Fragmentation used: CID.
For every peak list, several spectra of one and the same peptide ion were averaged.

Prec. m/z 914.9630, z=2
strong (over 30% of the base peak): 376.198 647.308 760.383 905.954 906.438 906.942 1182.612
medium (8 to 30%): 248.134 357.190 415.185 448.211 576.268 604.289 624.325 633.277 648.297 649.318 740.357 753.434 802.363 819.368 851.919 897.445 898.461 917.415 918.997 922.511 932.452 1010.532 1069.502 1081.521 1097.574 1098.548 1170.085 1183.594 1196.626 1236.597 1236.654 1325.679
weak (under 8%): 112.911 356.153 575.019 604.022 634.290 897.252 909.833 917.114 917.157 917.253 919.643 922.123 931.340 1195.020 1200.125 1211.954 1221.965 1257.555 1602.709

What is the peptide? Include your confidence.
1. QFVEEVSLHLAQGESR	very high, 99%

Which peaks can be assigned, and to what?
  248.134 a2
  357.190 b3-18
  448.211 y4
  576.268 y5
  633.277 b5
  634.290 b5 isotope
  647.308 y6
  760.383 y7
  802.363 b7-17
  819.368 b7
  897.445 y8
  905.954 p-18^2
  906.438 p-17^2
  906.942 p-17^2 isotope
  932.452 b8
  1010.532 y9
  1069.502 b9
  1097.574 y10
  1182.612 b10
  1196.626 y11
  1236.654 b11-17
  1325.679 y12